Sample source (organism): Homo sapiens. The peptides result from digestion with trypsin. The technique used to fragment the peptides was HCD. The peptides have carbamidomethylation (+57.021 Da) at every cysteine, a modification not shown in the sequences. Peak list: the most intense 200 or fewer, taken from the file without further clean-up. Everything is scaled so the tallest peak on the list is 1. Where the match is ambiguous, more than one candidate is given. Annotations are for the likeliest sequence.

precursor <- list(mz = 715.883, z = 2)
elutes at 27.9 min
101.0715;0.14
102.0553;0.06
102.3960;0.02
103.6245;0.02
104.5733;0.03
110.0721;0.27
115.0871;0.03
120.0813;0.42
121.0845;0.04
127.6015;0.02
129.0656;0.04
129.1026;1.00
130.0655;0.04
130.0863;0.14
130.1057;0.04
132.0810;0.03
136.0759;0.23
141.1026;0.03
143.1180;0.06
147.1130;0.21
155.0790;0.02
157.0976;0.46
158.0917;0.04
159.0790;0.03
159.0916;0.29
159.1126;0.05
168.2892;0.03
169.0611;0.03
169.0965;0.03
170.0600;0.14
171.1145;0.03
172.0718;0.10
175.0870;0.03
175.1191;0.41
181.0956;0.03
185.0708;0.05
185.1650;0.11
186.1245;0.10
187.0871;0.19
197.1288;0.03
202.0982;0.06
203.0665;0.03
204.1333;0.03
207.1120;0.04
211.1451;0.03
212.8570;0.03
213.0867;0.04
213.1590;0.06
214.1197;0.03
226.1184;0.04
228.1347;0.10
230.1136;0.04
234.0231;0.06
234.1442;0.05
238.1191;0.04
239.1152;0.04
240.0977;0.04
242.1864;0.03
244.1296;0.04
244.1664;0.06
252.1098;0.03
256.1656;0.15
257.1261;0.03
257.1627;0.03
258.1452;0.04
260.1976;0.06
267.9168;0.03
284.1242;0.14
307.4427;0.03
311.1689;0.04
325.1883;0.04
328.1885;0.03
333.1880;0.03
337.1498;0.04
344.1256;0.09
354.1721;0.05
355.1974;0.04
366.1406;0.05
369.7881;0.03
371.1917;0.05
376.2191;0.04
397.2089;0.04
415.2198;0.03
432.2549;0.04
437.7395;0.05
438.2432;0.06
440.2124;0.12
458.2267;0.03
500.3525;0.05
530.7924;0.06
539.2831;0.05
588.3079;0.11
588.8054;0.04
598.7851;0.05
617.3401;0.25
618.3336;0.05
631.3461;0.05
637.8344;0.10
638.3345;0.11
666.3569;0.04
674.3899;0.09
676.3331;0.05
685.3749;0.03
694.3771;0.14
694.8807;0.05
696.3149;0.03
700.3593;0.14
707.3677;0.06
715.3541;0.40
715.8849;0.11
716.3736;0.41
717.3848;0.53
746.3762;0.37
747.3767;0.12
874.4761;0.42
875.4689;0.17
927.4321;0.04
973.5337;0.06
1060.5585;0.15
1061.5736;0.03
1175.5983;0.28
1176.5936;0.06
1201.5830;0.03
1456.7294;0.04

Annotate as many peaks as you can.
101.0715: AG-CO internal, 102.0553: Imm-E, 129.0656: AG internal, 129.1026: a1, 130.1057: a1 13C, 157.0976: b1, 158.0917: y1-NH3, 175.1191: y1, 203.0665: DS internal, 230.1136: AGT internal, 256.1656: b2, 257.1627: y2-NH3, 258.1452: KE internal, 371.1917: b3, 432.2549: y4, 437.7395: y8++, 438.2432: y8++ 13C, 440.2124: b4-H2O, 458.2267: b4, 530.7924: y10++, 539.2831: b5-H2O, 588.3079: y11++, 588.8054: y11++ 13C, 617.3401: y6, 637.8344: y12++, 638.3345: y12++ 13C, 685.3749: b6, 707.3677: parent-NH3++, 715.8849: parent++, 746.3762: y7, 747.3767: y7 13C, 874.4761: y8, 973.5337: y9, 1060.5585: y10, 1175.5983: y11, 1176.5936: y11 13C

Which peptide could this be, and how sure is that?
(carb)-LVDSVKENAGTVR
Confidence in the match: 0.99

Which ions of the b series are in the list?
b1, b2, b3, b4 and b6.

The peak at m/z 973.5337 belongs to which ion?
The peak at m/z 973.5337 comes from y9, that is, the last 9 residues (VKENAGTVR), charge 1+.

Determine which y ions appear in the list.
y1, y4, y6, y7, y8, y9, y10, y11 and y12.